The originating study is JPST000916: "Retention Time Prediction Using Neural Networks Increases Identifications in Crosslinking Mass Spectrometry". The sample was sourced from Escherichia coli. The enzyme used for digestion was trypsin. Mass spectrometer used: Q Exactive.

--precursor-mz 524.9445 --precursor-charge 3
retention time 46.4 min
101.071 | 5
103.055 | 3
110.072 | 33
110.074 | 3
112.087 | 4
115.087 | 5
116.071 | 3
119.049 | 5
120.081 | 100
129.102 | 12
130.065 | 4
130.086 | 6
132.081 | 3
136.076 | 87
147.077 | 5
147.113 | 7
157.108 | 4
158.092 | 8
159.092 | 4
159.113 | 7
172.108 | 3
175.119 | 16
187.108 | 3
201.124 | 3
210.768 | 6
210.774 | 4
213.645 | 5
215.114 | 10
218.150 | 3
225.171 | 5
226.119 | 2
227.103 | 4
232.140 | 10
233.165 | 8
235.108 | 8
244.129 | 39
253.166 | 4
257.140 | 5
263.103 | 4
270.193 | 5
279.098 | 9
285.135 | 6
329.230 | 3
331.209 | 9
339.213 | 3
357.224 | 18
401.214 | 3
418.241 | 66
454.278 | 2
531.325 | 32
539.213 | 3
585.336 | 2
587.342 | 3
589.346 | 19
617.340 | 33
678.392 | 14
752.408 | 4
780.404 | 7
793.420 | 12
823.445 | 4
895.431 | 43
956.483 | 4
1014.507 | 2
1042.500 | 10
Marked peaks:
175.119: y1 +R
232.140: y2 +G
331.209: y3 +V
418.241: y4 +S
531.325: y5 +I
678.392: y6 +F
793.420: y7 +D
956.483: y8 +Y
270.193: b2 +RL
357.224: b3 +S
454.278: b4 +P
617.340: b5 +Y
780.404: b6 +Y
895.431: b7 +D
1042.500: b8 +F
157.108: y1-H2O
158.092: y1-NH3
215.114: y2-NH3
401.214: y4-NH3
253.166: b2-NH3
339.213: b3-H2O
329.230: a3
589.346: a5
752.408: a6
1014.507: a8
159.113: internal SV-CO
187.108: internal SV
201.124: internal LS
226.119: internal SVG-H2O
235.108: internal DF-CO
244.129: internal SVG
263.103: internal DF
279.098: internal YD
539.213: internal PYYD
112.087: imm(R-NH3)
120.081: imm(F)
136.076: imm(Y)
Putative peptide: RLSPYYDFISVGR 0.99
PTMs: none
Formula: C73H109N19O20
Calculated mass: 1571.8096 Da
Share of listed intensity explained: 80%
Cleavages seen: 11 of 12
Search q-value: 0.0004
Source protein: Sigma-E factor regulatory protein RseB (rseB, P0AFY0)
Protein positions: 121-133
Precursor neutral mass: 1571.812 Da